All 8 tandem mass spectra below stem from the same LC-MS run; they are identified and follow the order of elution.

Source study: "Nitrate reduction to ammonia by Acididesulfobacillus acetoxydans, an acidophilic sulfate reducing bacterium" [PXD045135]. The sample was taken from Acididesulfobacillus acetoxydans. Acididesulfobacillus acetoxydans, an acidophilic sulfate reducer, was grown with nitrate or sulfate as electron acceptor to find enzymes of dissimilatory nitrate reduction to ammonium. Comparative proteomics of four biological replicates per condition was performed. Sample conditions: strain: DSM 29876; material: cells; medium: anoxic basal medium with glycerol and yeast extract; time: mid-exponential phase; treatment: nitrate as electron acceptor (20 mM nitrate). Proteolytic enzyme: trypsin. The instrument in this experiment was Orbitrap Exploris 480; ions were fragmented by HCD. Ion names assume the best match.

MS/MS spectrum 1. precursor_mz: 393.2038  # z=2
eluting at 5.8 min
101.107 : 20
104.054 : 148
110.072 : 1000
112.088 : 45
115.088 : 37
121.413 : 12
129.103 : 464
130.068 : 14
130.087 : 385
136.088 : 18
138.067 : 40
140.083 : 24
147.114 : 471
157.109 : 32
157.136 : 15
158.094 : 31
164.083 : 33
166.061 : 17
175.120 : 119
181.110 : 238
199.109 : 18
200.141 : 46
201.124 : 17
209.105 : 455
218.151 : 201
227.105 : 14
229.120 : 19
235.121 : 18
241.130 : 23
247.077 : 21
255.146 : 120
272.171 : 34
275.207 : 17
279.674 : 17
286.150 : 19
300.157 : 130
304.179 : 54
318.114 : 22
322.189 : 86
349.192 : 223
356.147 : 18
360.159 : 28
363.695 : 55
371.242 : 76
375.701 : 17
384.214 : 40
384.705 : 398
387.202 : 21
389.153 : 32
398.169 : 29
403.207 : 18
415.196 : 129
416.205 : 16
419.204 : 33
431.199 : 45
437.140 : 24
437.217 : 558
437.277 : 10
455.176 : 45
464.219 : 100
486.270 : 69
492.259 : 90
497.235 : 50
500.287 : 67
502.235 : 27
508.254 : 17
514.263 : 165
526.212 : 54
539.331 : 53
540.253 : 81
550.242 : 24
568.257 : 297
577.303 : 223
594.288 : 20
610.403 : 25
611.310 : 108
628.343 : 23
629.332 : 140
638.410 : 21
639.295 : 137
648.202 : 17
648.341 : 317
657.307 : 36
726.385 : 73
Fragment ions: 147.114 y1 +K, 218.151 y2 +A, 349.192 y3 +M, 464.219 y4 +D, 577.303 y5 +I, 648.341 y6 +A, 209.105 b2 +HA, 322.189 b3 +I, 437.217 b4 +D, 568.257 b5 +M, 639.295 b6 +A, 129.103 y1-H2O, 130.087 y1-NH3, 200.141 y2-H2O, 201.124 y2-NH3, 304.179 b3-H2O, 419.204 b4-H2O, 550.242 b5-H2O, 181.110 a2, 229.120 internal ID, 247.077 internal DM, 300.157 internal AID, 318.114 internal DMA, 360.159 internal IDM, 431.199 internal AIDM, 101.107 K immonium, 104.054 M immonium, 110.072 H immonium
Likeliest peptide: HAIDMAK [confident]
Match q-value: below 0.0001

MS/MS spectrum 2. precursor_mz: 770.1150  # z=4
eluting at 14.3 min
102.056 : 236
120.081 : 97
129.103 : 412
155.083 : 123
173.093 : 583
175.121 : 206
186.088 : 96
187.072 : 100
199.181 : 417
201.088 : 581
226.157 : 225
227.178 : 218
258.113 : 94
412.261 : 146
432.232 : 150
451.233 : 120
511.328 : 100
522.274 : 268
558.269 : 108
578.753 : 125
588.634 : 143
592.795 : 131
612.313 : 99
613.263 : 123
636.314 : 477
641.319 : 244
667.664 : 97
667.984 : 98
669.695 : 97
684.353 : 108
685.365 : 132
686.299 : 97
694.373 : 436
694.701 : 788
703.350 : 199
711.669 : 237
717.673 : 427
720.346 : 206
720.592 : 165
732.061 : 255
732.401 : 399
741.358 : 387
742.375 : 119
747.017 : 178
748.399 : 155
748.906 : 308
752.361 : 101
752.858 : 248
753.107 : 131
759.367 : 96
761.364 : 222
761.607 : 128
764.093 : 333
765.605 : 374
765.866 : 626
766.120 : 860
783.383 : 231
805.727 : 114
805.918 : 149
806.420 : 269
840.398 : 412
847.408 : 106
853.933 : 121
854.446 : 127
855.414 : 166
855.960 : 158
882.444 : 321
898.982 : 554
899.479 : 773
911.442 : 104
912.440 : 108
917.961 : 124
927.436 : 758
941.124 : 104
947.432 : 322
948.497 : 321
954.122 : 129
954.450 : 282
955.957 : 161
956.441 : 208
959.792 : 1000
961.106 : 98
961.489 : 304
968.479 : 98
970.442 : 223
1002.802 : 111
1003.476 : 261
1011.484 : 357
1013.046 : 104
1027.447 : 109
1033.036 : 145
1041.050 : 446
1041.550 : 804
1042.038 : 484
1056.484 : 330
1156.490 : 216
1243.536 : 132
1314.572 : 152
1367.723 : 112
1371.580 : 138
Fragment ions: 175.121 y1 +R, 451.233 y3 +FE, 522.274 y4 +A, 636.314 y5 +N, 783.383 y6 +F, 840.398 y7 +G, 927.436 y8 +S, 1056.484 y9 +E, 592.795 y10 2+ +K, 741.358 y13 2+ +PAE, 853.933 y15 2+ +PK, 882.444 y16 2+ +G, 588.634 y16 3+, 917.961 y17 2+ +A, 612.313 y17 3+, 961.489 y18 2+ +S, 641.319 y18 3+, 703.350 y20 3+ +GE, 959.792 y28 3+, 1002.802 y29 3+ +E, 752.361 y29 4+, 201.088 b2 +AE, 258.113 b3 +G, 558.269 b6 +SGR, 855.414 b9 +PAE, 970.442 b10 +D, 1027.447 b11 +G, 1156.490 b12 +E, 578.753 b12 2+, 1243.536 b13 +S, 1314.572 b14 +A, 1371.580 b15 +G, 686.299 b15 2+, 847.408 b18 2+ +PKP, 947.432 b20 2+ +AE, 1011.484 b21 2+ +K, 717.673 b22 3+ +E, 613.263 b13-H2O 2+, 173.093 a2, 765.605 precursor-H2O 4+, 765.866 precursor-NH3 4+, 155.083 internal GP, 186.088 internal NA, 187.072 internal EG, 226.157 internal PK, 102.056 E immonium, 120.081 F immonium, 766.120 precursor-NH3 4+ 13C
Likeliest peptide: AEGSGRPAEDGESAGPKPAEKESGFNAFER [confident]
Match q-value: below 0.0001
Further peaks fit a co-eluting peptide: LLGQVSVDKPSSDRPPKAPGMK (3+, m/z 769.76): 227.178 b2, 412.261 b4, 432.232 y4, 511.328 b5, 1367.723 y13

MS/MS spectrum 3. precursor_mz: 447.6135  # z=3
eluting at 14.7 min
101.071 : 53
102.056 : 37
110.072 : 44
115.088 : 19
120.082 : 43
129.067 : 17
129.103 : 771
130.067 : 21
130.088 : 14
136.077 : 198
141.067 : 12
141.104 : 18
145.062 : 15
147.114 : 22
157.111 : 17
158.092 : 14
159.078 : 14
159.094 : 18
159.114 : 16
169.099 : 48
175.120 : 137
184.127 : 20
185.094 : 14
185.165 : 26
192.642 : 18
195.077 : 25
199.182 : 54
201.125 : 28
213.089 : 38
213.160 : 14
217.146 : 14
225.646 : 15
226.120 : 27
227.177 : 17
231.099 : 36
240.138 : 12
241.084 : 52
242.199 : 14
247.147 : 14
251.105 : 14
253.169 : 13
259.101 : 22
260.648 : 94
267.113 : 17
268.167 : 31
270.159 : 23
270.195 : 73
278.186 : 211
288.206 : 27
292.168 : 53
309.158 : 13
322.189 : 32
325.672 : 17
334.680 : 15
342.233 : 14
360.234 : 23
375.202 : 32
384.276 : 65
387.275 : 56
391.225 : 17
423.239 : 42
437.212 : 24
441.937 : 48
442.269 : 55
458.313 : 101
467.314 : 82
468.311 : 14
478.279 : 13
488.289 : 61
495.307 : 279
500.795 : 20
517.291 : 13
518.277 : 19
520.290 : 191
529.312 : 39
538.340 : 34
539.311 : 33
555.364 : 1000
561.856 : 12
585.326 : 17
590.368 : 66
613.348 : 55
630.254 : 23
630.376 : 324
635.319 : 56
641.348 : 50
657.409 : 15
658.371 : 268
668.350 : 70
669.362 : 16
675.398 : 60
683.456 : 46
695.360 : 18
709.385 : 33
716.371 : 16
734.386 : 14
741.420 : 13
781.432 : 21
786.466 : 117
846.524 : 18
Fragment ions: 175.120 y1 +R, 288.206 y2 +L, 387.275 y3 +V, 458.313 y4 +A, 555.364 y5 +P, 278.186 y5 2+, 683.456 y6 +K, 342.233 y6 2+, 846.524 y7 +Y, 270.195 b2 +RL, 184.127 b3 2+ +P, 495.307 b4 +Q, 658.371 b5 +Y, 786.466 b6 +K, 157.111 y1-H2O, 158.092 y1-NH3, 538.340 y5-NH3, 253.169 b2-NH3, 478.279 b4-NH3, 641.348 b5-NH3, 242.199 a2, 467.314 a4, 630.376 a5, 441.937 precursor-NH3 3+, 141.104 internal PA-CO, 169.099 internal PA, 185.165 internal VL-CO, 213.160 internal VL, 226.120 internal PQ, 268.167 internal PAV, 292.168 internal YK, 101.071 Q immonium, 136.077 Y immonium, 442.269 precursor-NH3 3+ 13C
Likeliest peptide: RLPQYKPAVLR [confident]
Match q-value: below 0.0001

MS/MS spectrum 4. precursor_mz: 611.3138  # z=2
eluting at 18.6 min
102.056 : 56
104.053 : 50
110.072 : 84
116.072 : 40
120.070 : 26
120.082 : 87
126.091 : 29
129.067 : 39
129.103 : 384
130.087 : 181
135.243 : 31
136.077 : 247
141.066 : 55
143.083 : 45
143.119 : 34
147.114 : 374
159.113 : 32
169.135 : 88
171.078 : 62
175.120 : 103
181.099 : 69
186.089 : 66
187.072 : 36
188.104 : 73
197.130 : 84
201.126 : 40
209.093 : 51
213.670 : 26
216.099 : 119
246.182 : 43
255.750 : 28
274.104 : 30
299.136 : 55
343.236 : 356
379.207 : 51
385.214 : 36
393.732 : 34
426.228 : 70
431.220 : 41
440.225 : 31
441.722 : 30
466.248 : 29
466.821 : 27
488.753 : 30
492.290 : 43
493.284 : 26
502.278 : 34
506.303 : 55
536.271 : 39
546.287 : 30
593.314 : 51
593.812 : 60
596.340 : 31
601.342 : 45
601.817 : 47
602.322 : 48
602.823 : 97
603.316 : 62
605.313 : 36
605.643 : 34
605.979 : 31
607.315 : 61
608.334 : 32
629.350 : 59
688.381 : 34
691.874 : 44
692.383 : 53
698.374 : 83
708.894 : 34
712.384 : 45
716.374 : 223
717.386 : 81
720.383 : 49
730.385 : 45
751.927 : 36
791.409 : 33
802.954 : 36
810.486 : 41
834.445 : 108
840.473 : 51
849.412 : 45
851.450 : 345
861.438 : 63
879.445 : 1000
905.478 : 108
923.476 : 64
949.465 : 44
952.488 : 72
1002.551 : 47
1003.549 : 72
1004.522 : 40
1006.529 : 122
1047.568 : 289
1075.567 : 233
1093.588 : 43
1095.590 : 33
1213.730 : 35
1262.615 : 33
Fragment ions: 147.114 y1 +K, 379.207 y3 +MT, 492.290 y4 +I, 607.315 y5 +D, 834.445 y7 +NI, 905.478 y8 +A, 1006.529 y9 +T, 216.099 b2 +NT, 129.103 y1-H2O, 130.087 y1-NH3, 299.136 b3-H2O, 188.104 a2, 104.053 M immonium
Likeliest peptide: NTTANIDIMTK [confident]
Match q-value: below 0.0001

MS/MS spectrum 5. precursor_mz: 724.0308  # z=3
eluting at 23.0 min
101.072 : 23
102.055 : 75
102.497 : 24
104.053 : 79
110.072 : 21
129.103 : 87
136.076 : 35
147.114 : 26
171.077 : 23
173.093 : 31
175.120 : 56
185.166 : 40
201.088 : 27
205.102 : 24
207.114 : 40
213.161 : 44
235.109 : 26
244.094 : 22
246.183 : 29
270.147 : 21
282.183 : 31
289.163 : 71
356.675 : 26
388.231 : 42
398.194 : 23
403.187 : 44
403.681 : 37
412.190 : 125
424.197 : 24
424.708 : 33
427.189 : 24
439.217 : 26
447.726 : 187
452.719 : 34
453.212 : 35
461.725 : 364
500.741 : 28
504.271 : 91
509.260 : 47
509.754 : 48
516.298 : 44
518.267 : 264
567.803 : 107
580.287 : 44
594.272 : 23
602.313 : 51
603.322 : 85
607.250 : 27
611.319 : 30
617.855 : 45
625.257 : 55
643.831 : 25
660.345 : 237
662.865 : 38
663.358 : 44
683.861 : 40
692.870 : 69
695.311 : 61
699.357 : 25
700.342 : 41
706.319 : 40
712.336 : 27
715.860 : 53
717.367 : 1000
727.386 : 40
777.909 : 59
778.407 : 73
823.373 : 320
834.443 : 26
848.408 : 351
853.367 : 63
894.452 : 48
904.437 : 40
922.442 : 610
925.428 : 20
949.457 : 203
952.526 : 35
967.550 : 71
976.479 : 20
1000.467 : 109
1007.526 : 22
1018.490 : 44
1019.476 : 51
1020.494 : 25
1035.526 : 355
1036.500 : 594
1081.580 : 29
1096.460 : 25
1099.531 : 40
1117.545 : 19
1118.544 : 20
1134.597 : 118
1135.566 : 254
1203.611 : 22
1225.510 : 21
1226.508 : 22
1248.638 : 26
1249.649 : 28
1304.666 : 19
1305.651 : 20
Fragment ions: 175.120 y1 +R, 289.163 y2 +N, 388.231 y3 +V, 603.322 y5 +SQ, 660.345 y6 +G, 717.367 y7 +G, 848.408 y8 +M, 424.708 y8 2+, 949.457 y9 +T, 1135.566 y11 +VS, 1248.638 y12 +L, 424.197 b5, 580.287 b7 +GV, 695.311 b8 +D, 823.373 b9 +Q, 412.190 b9 2+, 922.442 b10 +V, 461.725 b10 2+, 1035.526 b11 +L, 518.267 b11 2+, 1134.597 b12 +V, 567.803 b12 2+, 611.319 b13 2+ +S, 699.357 y7-H2O, 700.342 y7-NH3, 403.187 b9-H2O 2+, 403.681 b9-NH3 2+, 904.437 b10-H2O, 452.719 b10-H2O 2+, 453.212 b10-NH3 2+, 509.260 b11-H2O 2+, 509.754 b11-NH3 2+, 1203.611 b13-H2O, 602.313 b13-H2O 2+, 1304.666 b14-H2O, 1305.651 b14-NH3, 894.452 a10, 1007.526 a11, 185.166 internal VL-CO, 213.161 internal VL, 244.094 internal DQ, 101.072 Q immonium, 104.053 M immonium, 110.072 H immonium, 1249.649 y12 13C
Likeliest peptide: TGAGHGVDQVLVSTMGGSQVNR [confident]
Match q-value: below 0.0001
Further peaks fit a co-eluting peptide: VHDGDTVEAGDELTEGSVNPHDMLKVK (4+, m/z 723.85): 147.114 y1, 246.183 y2, 625.257 b6, 853.367 b8, 967.550 y8, 1096.460 b11, 1225.510 b12

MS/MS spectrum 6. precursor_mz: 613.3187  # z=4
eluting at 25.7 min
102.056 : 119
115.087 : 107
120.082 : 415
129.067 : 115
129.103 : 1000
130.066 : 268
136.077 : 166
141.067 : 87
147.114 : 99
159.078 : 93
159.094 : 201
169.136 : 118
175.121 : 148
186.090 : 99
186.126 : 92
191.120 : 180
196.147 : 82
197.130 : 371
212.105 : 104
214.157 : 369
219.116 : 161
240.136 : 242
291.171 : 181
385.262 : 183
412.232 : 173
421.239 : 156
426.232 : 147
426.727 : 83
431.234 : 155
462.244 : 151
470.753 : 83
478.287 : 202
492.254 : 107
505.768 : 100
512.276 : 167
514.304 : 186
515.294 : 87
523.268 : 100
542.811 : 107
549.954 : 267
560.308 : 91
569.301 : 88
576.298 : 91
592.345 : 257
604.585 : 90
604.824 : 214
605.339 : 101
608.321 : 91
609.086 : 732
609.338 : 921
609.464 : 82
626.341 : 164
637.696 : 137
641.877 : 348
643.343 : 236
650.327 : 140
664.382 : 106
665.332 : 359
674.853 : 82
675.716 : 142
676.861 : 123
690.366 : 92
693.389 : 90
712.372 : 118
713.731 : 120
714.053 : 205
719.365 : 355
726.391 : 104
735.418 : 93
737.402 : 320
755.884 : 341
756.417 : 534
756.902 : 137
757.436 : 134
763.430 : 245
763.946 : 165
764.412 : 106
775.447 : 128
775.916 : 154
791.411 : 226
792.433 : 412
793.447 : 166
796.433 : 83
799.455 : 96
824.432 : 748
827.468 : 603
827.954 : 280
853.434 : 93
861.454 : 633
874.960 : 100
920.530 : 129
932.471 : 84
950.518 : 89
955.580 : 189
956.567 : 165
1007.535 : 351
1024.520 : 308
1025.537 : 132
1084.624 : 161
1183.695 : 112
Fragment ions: 147.114 y1 +K, 291.171 y3 +SG, 608.321 y6 +SMV, 665.332 y7 +G, 764.412 y8 +V, 861.454 y9 +P, 431.234 y9 2+, 1024.520 y10 +Y, 676.861 y13 2+ +AEK, 712.372 y14 2+ +A, 755.884 y15 2+ +S, 791.411 y16 2+ +A, 470.753 b8 2+, 129.103 y1-H2O, 186.126 y2-H2O, 569.301 b5-NH3, 426.232 b7-H2O 2+, 426.727 b7-NH3 2+, 462.244 b8-NH3 2+, 576.298 b11-H2O 2+, 214.157 a2, 102.056 E immonium, 136.077 Y immonium, 159.094 W immonium
Likeliest peptide: QLKESPWASAAEKYPVGSMVSGK [fairly confident]
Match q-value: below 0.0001

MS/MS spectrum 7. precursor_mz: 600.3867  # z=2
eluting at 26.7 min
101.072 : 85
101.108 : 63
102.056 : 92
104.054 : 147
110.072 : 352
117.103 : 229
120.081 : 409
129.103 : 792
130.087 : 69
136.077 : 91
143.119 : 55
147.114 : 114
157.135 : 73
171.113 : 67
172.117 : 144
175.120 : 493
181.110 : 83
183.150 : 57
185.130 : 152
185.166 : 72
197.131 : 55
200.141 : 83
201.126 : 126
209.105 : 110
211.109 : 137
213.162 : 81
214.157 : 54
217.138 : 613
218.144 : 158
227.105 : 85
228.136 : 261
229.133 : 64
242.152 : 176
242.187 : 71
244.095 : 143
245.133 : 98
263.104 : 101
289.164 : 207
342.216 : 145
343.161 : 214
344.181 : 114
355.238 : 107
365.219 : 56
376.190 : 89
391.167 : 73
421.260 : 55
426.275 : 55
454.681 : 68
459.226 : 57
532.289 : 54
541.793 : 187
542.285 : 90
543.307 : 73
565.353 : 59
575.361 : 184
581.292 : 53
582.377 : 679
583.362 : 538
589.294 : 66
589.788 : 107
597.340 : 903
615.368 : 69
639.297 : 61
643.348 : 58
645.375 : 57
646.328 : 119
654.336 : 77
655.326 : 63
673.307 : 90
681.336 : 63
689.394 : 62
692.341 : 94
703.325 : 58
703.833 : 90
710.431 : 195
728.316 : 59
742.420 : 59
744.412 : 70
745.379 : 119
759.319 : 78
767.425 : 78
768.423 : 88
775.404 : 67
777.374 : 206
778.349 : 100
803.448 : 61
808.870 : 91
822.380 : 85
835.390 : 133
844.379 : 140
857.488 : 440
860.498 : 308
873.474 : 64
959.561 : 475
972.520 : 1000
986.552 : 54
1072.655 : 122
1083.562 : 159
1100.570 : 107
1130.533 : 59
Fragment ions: 147.114 y1 +K, 365.219 y3 +FA, 575.361 y5 +PL, 242.187 b2 +KI, 129.103 y1-H2O, 130.087 y1-NH3, 200.141 y2-H2O, 201.126 y2-NH3, 101.108 a1, 120.081 F immonium
Likeliest peptide: KIVNGLPLFAK [fairly confident]
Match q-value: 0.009

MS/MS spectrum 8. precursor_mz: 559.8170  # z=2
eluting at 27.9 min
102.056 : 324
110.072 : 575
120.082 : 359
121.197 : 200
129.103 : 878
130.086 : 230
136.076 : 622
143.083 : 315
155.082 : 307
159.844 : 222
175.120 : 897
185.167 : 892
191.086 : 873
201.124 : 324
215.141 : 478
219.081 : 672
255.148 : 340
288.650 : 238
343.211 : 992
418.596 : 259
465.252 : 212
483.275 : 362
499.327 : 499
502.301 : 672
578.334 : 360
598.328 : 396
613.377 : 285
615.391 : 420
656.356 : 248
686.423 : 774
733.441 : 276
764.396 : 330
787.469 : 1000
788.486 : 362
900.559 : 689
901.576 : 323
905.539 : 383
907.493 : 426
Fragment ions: 502.301 y6, 615.391 y7 +I, 686.423 y8 +A, 787.469 y9 +T, 900.559 y10 +I, 219.081 b2 +SM, 129.103 y1-H2O, 130.086 y1-NH3, 656.356 b7-H2O, 191.086 a2
Likeliest peptide: SMITAIGAGLGK [fairly confident]
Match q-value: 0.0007